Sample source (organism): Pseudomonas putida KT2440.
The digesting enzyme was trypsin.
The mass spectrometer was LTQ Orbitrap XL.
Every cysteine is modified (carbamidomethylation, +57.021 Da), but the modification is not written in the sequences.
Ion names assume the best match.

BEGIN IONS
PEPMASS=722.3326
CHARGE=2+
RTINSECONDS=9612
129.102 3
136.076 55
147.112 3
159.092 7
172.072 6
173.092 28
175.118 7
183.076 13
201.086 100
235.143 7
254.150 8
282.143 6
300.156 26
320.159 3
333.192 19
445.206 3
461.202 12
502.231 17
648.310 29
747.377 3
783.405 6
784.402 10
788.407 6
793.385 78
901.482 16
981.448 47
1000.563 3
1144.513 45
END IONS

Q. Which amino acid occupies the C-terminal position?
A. Lysine [K].

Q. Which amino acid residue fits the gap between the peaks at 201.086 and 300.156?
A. Gap of 99.070 observed, consistent with residue mass 99.068 for valine (V).

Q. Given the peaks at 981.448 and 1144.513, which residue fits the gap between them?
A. The residue matching the gap of 163.065 is tyrosine (Y), residue mass 163.063.

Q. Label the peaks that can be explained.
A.
147.112 → y1 +K
333.192 → y2 +W
793.385 → y6
981.448 → y8 +GM
1144.513 → y9 +Y
201.086 → b2 +EA
300.156 → b3 +V
129.102 → y1-H2O
183.076 → b2-H2O
282.143 → b3-H2O
445.206 → b4-H2O
502.231 → b5-H2O
173.092 → a2
320.159 → int VYG
461.202 → int PYAE
136.076 → immonium Y
159.092 → immonium W

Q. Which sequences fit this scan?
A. EAVYGMPYAEWK
Assignment confidence: very high, 99%
Lower-ranked matches: none in contention

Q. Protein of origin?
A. SMc04008-like domain-containing protein (PP_4633, Q88E35), residues 65 to 76.

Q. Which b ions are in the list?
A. b2 and b3.